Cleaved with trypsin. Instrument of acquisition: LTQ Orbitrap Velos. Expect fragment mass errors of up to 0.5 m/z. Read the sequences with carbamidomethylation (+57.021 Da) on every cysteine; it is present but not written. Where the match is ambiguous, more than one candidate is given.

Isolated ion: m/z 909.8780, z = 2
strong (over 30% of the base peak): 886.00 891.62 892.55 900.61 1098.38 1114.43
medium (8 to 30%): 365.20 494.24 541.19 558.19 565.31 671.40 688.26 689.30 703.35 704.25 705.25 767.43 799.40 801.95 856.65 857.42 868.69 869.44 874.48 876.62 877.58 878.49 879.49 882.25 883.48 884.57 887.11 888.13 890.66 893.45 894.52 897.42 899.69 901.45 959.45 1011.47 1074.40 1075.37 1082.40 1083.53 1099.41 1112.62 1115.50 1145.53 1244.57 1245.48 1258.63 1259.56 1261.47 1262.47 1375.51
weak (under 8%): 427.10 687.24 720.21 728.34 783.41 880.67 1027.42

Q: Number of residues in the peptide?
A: Number of residues: 16.

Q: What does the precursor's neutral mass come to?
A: Computed: 1817.741 Da. Method: (m/z − 1.00728) × 2.

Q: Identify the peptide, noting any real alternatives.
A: QEDANFSNNAM[Dioxidation]AEAFK
Confidence in the match: highly likely, 90%
Other candidates: none

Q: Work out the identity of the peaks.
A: y3 +AFK 365.20; y4 +E 494.24; y5 +A 565.31; y6 +M[Dioxidation] 728.34; y7 +A 799.40; y9 +NN 1027.42; y10 +S 1114.43; y11 +F 1261.47; y12 +N 1375.51; b5 558.19; y11-NH3 1244.57; b4-NH3 427.10; b5-NH3 541.19; b6-H2O 687.24; b10-NH3 1074.40; b6-NH3 or y12++ 688.26; prec-H2O++ 900.61; b10-NH3 isotope 1075.37; y10 isotope 1115.50; y11 isotope 1262.47

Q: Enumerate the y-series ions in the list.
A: y3, y4, y5, y6, y7, y9, y10, y11 and y12.

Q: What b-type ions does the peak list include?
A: b5.

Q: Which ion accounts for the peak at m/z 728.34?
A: That's y6 at m/z 728.34, in other words the last 6 residues (MAEAFK), charge 1+.

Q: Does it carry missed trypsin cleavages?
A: Count: 0.